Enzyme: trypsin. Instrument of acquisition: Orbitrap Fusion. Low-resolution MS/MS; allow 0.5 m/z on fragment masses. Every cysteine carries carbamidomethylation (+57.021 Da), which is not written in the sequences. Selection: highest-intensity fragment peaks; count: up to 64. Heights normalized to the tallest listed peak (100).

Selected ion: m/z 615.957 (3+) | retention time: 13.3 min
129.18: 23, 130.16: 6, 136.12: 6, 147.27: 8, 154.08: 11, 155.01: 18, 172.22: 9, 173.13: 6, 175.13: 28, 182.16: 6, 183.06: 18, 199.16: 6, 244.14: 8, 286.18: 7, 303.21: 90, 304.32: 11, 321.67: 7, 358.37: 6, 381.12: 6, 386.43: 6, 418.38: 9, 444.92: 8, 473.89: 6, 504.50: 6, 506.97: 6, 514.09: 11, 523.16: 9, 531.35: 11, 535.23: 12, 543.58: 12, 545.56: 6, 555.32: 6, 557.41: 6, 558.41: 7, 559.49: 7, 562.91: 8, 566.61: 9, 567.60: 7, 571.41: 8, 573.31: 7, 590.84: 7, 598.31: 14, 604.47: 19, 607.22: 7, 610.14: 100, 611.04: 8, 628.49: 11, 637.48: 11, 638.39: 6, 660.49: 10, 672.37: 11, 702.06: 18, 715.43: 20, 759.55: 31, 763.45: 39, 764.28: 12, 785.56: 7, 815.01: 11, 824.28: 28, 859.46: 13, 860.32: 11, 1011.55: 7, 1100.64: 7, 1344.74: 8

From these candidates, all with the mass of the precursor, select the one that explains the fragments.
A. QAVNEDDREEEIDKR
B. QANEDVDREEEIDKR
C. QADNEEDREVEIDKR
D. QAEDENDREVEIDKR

QAEDENDREVEIDKR, choice D.

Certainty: 99%
Ions assigned:
- a2, 172.22
- y1, 175.13
- b2-H2O, 182.16
- b2-NH3, 183.06
- y2-NH3, 286.18
- y2, 303.21
- y3, 418.38
- y7²⁺, 444.92
- y8²⁺, 523.16
- y4, 531.35
- b9-H2O²⁺, 535.23
- b5-H2O, 555.32
- y9-H2O²⁺, 571.41
- b5, 573.31
- p-H2O³⁺, 610.14
- y10-H2O²⁺, 628.49
- y10²⁺, 637.48
- y5, 660.49
- y11²⁺, 702.06
- y6 or y12²⁺, 759.55
- b13-H2O²⁺, 763.45
- y13-H2O²⁺, 815.01
- y13²⁺, 824.28
- y14²⁺, 859.46